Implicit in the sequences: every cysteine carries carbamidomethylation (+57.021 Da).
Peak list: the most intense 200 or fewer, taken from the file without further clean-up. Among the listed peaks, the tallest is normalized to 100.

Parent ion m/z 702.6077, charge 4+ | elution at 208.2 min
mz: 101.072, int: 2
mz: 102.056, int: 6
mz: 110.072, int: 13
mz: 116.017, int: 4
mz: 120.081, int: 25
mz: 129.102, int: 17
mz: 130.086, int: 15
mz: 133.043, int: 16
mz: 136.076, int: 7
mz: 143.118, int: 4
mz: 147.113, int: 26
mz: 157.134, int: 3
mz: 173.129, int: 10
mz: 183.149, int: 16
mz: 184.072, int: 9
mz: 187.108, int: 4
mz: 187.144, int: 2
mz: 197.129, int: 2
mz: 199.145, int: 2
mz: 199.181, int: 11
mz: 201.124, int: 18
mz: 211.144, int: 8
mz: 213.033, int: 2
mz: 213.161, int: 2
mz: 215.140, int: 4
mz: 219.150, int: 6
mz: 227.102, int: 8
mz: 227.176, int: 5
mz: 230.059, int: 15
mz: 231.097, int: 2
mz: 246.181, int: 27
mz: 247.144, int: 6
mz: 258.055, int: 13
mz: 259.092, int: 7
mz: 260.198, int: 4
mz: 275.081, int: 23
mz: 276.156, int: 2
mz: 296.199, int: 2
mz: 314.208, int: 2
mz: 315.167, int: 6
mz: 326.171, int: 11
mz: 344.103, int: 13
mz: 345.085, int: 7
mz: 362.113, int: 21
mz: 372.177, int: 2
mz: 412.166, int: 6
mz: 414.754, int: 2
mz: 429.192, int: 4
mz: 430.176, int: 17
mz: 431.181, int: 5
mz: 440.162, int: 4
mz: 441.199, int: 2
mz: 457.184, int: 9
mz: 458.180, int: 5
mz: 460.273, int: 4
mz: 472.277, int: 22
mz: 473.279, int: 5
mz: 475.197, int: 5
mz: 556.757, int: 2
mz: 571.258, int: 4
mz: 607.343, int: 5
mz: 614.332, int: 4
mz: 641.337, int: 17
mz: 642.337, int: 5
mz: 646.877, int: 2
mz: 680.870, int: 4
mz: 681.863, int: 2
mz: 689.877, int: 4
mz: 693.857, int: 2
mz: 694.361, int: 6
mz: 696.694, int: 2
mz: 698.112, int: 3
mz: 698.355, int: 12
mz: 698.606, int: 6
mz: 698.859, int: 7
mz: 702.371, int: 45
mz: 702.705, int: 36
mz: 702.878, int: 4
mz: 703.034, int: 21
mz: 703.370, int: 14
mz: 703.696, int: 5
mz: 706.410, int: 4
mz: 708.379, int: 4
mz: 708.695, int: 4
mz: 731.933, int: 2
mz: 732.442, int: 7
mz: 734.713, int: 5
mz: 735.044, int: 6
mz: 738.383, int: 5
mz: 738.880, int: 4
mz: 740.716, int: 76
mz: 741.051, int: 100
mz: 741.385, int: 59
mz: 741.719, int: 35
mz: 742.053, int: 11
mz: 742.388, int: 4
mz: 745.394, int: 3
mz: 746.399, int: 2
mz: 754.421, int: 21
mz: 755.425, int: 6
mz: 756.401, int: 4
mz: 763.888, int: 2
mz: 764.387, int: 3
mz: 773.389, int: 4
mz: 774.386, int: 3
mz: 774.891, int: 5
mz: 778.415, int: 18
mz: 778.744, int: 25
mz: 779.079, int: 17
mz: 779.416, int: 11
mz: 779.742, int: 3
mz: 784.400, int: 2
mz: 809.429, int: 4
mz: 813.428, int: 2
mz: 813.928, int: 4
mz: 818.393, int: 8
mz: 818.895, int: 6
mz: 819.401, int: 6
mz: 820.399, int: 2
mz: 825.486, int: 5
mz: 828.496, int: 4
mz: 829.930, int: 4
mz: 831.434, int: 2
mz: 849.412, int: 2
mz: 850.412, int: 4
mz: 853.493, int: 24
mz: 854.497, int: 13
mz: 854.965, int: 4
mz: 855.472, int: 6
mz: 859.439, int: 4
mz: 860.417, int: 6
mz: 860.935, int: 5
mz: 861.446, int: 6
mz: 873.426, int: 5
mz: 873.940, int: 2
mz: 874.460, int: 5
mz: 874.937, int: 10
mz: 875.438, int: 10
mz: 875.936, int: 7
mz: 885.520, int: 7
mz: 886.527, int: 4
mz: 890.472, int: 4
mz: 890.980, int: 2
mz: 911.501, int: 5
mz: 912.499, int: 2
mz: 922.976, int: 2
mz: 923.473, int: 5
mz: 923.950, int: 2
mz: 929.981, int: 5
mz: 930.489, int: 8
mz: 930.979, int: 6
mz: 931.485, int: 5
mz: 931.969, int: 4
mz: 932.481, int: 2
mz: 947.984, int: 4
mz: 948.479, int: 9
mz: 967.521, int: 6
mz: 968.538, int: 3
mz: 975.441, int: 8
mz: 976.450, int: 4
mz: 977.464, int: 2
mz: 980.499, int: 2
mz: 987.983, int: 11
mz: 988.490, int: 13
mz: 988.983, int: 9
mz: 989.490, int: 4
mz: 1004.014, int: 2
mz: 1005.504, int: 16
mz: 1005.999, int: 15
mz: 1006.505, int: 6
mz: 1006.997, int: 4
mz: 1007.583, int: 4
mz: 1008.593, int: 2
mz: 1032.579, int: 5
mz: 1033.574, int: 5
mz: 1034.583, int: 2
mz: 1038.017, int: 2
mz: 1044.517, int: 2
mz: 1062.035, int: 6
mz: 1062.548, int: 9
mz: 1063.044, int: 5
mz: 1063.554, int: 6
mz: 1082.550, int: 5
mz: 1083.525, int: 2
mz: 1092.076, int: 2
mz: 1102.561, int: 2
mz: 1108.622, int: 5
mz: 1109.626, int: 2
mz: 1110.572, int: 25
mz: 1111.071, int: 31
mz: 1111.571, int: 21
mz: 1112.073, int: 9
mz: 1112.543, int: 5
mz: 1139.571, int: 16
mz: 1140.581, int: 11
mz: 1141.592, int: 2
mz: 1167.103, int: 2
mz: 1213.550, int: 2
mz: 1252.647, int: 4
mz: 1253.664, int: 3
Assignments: y1 +K (147.113) | y2 +V (246.181) | y4 +PE (472.277) | y6 +CI (745.394) | y7 +D (860.417) | y8 +D (975.441) | y9^2+ +H (556.757) | y10 +T (1213.550) | y13^2+ +RVV (784.400) | y15^2+ +IV (890.472) | y16^2+ +D (947.984) | y17^2+ +D (1005.504) | y18^2+ +L (1062.035) | y19^2+ +P (1110.572) | y19^3+ (740.716) | y20^2+ +L (1167.103) | y20^3+ (778.415) | b2 +CN (275.081) | b3 +S (362.113) | b4 +L (475.197) | y1-H2O (129.102) | y1-NH3 (130.086) | b2-NH3 (258.055) | b3-H2O (344.103) | b3-NH3 (345.085) | b4-H2O (457.184) | b5-NH3 (571.258) | a1 (133.043) | p-H2O^4+ (698.112) | p-NH3^4+ (698.355) | int. SL-CO (173.129) | int. LP-CO (183.149) | int. VV (199.145) | int. LL-CO (199.181) | int. SL (201.124) | int. LP (211.144) | int. IV (213.161) | int. PE (227.102) | int. LL (227.176) | int. SLL-H2O (296.199) | int. SLL (314.208) | int. NSL (315.167) | int. PLD (326.171) | int. PLDD (441.199) | imm. E (102.056) | imm. H (110.072) | y4 isotope (473.279) | p-NH3^4+ isotope (698.606) | p-NH3^4+ 2nd isotope (698.859) | y19^3+ isotope (741.051) | y19^3+ 2nd isotope (741.385) | y19^3+ 3rd isotope (741.719) | y6 isotope (746.399) | y20^3+ isotope (778.744) | y20^3+ 2nd isotope (779.079) | y20^3+ 3rd isotope (779.416) | y15^2+ isotope (890.980) | y8 isotope (976.450) | y17^2+ isotope (1005.999) | y17^2+ 2nd isotope (1006.505) | y19^2+ isotope (1111.071) | y19^2+ 2nd isotope (1111.571) | y19^2+ 3rd isotope (1112.073)
Suggested sequence: CNSLLPLDDIVRVVTHDDCIPEVK [99%]
Mods: only the fixed ones
Molecular formula: C120H199N33O40S2
Theoretical neutral mass: 2806.3994 Da
Error: +0.8 ppm
Cleavages seen: 17 of 23
Protein match: Inositol 1,4,5-trisphosphate-gated calcium channel ITPR2 (ITPR2, Q14571)
Position in protein: 1397-1420
Protein's organism: Homo sapiens
Precursor neutral mass: 2806.402 Da
Stretches of unproven order: C1-N2, I10-V11, R12-V14, C19-I20, P21-E22

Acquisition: The specimen is from Homo sapiens. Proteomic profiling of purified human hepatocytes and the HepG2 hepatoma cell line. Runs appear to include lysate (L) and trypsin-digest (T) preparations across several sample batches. Sample conditions: method: Q Exactive, LC-MS/MS. The peptides come from proteins digested with trypsin. Frag. method: HCD.